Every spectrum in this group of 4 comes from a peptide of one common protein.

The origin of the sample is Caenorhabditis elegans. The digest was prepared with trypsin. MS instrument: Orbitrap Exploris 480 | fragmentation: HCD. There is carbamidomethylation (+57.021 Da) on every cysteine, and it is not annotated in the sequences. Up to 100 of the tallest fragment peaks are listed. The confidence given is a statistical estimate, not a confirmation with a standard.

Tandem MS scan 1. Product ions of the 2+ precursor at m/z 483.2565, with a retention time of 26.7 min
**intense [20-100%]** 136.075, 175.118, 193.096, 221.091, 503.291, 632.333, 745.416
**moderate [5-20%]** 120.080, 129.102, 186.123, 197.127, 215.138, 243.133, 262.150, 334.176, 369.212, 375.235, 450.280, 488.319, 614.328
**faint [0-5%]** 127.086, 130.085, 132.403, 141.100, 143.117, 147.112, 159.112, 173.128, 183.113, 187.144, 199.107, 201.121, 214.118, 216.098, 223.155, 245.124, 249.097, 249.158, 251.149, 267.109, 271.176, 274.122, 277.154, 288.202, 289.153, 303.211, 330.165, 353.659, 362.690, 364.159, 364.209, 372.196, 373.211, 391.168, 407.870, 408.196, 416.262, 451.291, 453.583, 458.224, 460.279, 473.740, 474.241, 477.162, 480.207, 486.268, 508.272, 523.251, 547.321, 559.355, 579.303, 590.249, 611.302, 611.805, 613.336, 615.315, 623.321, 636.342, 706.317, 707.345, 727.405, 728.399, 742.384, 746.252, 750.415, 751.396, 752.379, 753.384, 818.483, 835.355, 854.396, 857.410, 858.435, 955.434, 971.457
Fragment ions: 136.08 immonium Y, 175.12 y1, 193.10 a2, 215.14 internal LE-CO, 216.10 internal SQ, 221.09 b2, 243.13 internal LE, 249.16 internal YL-CO, 271.18 y2-NH3, 277.15 internal YL, 288.20 y2, 330.17 internal LES, 334.18 b3, 364.21 y6-H2O++, 373.21 y6++, 416.26 y3, 458.22 internal LESQ, 486.27 y4-NH3, 503.29 y4, 614.33 y5-H2O, 632.33 y5, 727.41 y6-H2O, 745.42 y6
First choice: GYLESQLR - 99%

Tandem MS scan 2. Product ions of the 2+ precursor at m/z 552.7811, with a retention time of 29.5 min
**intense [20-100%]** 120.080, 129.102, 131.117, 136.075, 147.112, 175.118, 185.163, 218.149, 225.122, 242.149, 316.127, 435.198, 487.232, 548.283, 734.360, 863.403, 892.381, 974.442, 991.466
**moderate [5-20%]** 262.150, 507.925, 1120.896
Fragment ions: 129.10 y1-H2O, 147.11 y1, 225.12 b2-NH3, 242.15 b2, 316.13 internal EW, 435.20 y3, 487.23 y7-H2O++, 548.28 y4, 734.36 y5, 863.40 y6, 974.44 y7-NH3, 991.47 y7
First choice: IQEWICQK - 99%

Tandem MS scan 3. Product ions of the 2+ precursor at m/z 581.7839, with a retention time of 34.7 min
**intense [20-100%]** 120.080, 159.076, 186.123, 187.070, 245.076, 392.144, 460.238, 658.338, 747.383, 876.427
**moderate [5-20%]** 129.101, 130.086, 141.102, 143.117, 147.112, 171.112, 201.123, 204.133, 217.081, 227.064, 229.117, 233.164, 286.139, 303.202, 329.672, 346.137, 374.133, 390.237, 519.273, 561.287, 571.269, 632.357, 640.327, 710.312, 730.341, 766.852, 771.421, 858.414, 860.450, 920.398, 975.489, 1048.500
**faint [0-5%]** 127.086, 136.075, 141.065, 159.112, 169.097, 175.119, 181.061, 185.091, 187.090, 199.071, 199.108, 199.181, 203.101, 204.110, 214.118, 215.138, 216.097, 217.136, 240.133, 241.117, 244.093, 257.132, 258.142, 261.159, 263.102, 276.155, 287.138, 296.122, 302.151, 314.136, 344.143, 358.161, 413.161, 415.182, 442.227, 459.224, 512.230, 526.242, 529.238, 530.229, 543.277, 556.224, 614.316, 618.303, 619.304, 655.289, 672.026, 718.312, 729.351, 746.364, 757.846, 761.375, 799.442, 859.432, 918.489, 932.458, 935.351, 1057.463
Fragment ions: 120.08 immonium F, 129.10 y1-H2O, 130.09 y1-NH3, 147.11 y1, 171.11 internal PT-CO, 185.09 internal PS, 199.11 internal PT, 217.08 a2, 227.06 b2-H2O, 233.16 internal FL-CO, 245.08 b2, 258.14 y2-H2O, 261.16 internal FL, 263.10 internal DF, 276.16 y2, 286.14 internal TPS, 296.12 internal PSE-H2O, 314.14 internal PSE, 329.67 y6++, 374.13 b3-H2O, 392.14 b3, 415.18 internal TPSE, 442.23 y4-H2O, 460.24 y4, 512.23 internal PTPSE, 543.28 y5-H2O, 561.29 y5, 640.33 y6-H2O, 658.34 y6, 771.42 y7, 918.49 y8
First choice: EDFLPTPSEK - 99%

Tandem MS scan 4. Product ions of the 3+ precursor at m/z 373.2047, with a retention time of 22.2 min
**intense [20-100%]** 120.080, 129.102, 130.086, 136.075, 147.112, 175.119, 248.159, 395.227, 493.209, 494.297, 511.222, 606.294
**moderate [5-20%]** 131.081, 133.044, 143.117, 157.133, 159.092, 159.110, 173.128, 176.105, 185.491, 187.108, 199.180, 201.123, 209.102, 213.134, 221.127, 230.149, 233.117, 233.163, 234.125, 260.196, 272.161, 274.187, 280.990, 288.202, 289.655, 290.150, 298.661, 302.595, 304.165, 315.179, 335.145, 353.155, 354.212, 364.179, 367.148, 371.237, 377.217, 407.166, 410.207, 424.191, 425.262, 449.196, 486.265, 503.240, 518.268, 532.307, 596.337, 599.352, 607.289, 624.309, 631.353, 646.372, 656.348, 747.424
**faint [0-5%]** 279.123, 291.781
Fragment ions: 120.08 immonium F, 129.10 y1-H2O, 130.09 y1-NH3, 147.11 y1, 173.13 internal SL-CO, 201.12 internal SL, 209.10 internal HA, 230.15 y2-H2O, 248.16 y2, 272.16 internal ASL, 335.15 b3-H2O, 353.16 b3, 377.22 y3-H2O, 395.23 y3, 407.17 b4-NH3, 424.19 b4, 493.21 b5-H2O, 494.30 y4, 511.22 b5, 606.29 b6-H2O, 624.31 b6
First choice: SQHASLVFTK - 99%

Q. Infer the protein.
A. Ubiquitin conjugation factor E4 ufd-2 (ufd-2, Q09349).

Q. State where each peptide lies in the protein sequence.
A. GYLESQLR (156-163), SQHASLVFTK (164-173), EDFLPTPSEK (262-271), IQEWICQK (972-979).

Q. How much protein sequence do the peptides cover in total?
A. 4% of the sequence (36 out of 984 residues).